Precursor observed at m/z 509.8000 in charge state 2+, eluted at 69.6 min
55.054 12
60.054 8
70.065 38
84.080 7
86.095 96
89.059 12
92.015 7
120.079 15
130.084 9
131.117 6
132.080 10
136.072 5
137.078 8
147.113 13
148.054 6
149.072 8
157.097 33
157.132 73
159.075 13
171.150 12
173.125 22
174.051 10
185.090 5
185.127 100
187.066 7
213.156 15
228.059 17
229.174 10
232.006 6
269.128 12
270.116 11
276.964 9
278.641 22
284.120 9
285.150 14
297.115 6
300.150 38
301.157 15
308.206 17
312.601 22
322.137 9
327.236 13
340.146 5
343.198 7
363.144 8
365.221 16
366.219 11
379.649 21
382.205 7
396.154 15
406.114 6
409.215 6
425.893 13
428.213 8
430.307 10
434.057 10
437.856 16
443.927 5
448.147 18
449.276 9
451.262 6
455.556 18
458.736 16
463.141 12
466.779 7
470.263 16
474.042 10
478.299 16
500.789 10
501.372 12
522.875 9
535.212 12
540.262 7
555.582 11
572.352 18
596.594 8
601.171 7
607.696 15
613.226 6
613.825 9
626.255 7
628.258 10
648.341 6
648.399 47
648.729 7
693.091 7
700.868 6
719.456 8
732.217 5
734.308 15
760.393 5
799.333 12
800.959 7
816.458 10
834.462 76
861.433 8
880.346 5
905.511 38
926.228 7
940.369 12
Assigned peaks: 84.080 imm. K-NH3, 86.095 imm. L/I, 120.079 imm. F, 130.084 y1-NH3, 147.113 y1, 157.132 a2, 185.127 b2, 300.150 b3, 365.221 y3, 428.213 b5, 478.299 y4, 500.789 p-H2O^2, 648.399 y6, 719.456 y7, 816.458 y8-H2O, 834.462 y8, 905.511 y9
Rank 1: LADAGILAFK
How sure: confident
Close rivals: none
Molecular formula: C48H79N11O13; Theoretical neutral mass: 1017.5859 Da; Precursor error: -0.4 ppm; Bonds covered: 8 of 9; Precursor neutral mass: 1017.585 Da; Specificity: one end was not made by the enzyme; Order not shown by the fragments: A8-F9

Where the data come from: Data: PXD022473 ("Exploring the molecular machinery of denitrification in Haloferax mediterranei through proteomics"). This sample is of Haloferax mediterranei ATCC 33500 origin. Sample conditions: strain: R-4 (ATCC 33500); material: membrane fraction (detergent micelles); genotype: wild type; treatment: anaerobic with 50 mM nitrate (denitrifying); time: 6 days anaerobic incubation; medium: 20% salt water with 0.5% yeast extract; extract: Triton X-100 solubilised membrane proteins; method: reversed-phase peptide LC, positive ESI QTOF, Auto MS/MS. The protease here was trypsin. Acquired with CID fragmentation.